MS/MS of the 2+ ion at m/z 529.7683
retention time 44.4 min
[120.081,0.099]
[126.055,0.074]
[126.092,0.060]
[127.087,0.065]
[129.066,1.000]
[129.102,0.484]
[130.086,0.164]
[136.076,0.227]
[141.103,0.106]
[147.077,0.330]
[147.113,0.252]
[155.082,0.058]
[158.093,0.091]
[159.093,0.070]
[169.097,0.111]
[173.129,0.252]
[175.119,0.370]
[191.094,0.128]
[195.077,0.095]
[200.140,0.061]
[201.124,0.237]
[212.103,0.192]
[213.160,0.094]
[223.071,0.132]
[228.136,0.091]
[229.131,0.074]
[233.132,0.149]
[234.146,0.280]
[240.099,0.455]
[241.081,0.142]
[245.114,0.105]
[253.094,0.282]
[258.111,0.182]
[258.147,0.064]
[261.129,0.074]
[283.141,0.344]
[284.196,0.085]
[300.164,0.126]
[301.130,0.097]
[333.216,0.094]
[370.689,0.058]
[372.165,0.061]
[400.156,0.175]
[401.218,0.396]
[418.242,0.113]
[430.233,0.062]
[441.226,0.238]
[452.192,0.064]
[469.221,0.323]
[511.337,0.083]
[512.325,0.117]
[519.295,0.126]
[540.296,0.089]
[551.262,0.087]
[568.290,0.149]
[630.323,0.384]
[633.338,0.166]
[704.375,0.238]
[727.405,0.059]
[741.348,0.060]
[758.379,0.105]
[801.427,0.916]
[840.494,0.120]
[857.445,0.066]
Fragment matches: 801.427 = y7, 129.102 = y1-H2O, 240.099 = b2-H2O, 401.218 = y7^2, 283.141 = internal PAN, 469.221 = internal PANW, 234.146 = y2, 147.113 = y1, 704.375 = y6, 258.111 = b2, 633.338 = y5, 130.086 = y1-NH3, 568.290 = internal PANWV, 241.081 = b2-NH3, 519.295 = y4, 333.216 = y3, 159.093 = Imm-W, 372.165 = internal ANW
Call: EQPANWVSK
Posterior probability: 0.99
Alternatives: none
Intensity explained: 42%
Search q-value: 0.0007
Precursor neutral mass: 1057.522 Da
Order taken from the database: E1-Q2

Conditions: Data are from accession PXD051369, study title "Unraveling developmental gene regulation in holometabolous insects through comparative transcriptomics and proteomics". Derived from Bombyx mori. Experimental condition: material: whole animal; time: pupa, day 3 post-pupation; stage: pupa. The sample was digested using trypsin. Instrument and fragmentation method: Orbitrap Exploris 480, HCD.